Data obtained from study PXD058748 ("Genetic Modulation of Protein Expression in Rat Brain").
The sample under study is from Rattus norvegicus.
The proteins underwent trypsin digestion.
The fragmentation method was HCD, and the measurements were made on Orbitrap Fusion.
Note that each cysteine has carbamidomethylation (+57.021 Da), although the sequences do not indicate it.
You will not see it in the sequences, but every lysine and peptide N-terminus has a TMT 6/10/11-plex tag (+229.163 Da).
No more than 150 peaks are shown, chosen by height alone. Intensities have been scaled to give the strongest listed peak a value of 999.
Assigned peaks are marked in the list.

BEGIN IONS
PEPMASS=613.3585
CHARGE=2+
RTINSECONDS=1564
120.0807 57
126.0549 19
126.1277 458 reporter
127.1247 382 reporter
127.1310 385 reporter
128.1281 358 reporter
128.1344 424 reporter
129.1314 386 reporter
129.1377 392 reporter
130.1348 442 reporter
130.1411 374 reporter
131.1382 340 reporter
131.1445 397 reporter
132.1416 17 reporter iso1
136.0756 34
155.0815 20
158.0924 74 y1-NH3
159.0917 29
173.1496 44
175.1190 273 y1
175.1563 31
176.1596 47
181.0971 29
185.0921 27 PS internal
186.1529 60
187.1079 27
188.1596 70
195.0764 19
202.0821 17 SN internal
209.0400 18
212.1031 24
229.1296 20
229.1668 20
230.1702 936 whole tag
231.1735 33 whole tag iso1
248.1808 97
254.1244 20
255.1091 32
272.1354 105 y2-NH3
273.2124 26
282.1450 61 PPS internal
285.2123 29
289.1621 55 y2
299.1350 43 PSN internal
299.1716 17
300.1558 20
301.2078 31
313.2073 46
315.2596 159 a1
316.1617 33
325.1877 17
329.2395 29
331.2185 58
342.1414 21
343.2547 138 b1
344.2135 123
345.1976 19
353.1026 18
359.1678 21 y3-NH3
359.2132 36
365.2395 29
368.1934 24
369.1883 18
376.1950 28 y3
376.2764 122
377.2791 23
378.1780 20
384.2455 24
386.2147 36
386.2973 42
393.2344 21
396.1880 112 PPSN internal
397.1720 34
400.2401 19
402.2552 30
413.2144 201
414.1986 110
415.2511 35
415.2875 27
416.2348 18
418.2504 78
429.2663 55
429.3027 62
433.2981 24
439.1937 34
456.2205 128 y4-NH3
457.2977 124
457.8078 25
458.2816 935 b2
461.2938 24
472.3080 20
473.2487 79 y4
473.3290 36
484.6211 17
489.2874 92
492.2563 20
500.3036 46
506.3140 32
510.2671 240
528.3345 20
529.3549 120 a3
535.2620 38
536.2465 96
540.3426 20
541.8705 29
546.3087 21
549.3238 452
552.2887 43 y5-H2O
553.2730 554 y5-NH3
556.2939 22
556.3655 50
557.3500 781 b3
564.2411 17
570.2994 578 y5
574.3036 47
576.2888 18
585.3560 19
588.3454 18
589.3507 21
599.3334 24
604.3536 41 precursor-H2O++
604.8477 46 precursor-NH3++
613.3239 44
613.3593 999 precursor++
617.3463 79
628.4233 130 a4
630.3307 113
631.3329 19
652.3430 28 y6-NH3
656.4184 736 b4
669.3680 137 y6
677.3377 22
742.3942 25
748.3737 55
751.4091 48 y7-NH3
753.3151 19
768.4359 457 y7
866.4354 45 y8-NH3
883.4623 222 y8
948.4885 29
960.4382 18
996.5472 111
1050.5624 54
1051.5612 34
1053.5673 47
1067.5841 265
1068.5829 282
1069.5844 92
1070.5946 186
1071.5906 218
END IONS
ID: LDVVPPSNR, 0.99
Chemical formula: C51[13C]4H93N14[15N]O16 | Protein match: Coxsackievirus and adenovirus receptor homolog (Cxadr, Q9R066) | Protein's organism: Rattus norvegicus | Measured neutral mass: 1224.702 Da